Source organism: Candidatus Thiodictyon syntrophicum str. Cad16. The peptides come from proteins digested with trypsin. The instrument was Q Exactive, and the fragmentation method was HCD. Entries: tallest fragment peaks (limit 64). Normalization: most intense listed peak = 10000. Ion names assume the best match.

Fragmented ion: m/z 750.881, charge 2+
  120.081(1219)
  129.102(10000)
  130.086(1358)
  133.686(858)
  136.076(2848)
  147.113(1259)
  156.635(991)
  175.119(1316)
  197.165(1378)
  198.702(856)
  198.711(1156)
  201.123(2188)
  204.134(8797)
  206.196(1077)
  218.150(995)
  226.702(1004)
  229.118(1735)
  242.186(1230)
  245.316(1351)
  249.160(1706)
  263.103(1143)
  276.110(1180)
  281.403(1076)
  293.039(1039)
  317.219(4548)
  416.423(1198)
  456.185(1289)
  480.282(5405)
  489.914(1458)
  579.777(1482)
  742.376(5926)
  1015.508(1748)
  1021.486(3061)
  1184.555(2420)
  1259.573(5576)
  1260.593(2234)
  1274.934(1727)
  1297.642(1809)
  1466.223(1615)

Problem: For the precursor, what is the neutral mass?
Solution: With 1.00728 as the proton mass, (m/z − 1.00728) × 2 = 1499.747 Da.

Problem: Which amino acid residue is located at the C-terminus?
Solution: Lysine, written K.

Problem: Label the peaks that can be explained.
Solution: 129.10 is y1-18, 204.13 is y2, 742.38 is y6, 1259.57 is y11, 480.28 is y4, 317.22 is y3, 1021.49 is b9, 136.08 is imm. Y, 1184.56 is b10, 201.12 is internal LD-28, 1297.64 is b11, 1015.51 is y9, 229.12 is internal LD, 130.09 is y1-17, 147.11 is y1, 242.19 is b2, 120.08 is imm. F, 263.10 is internal FD

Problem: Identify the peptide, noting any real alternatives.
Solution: KLDESSVFDYLGK
Confidence: 0.99

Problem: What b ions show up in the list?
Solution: b2, b9, b10 and b11.

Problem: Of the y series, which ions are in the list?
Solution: y1, y2, y3, y4, y6, y9 and y11.

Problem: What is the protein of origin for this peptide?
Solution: Uncharacterized protein (THSYN_25080, A0A2K8UEB4), residues 16 to 28.

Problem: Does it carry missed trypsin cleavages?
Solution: 1, located after K1.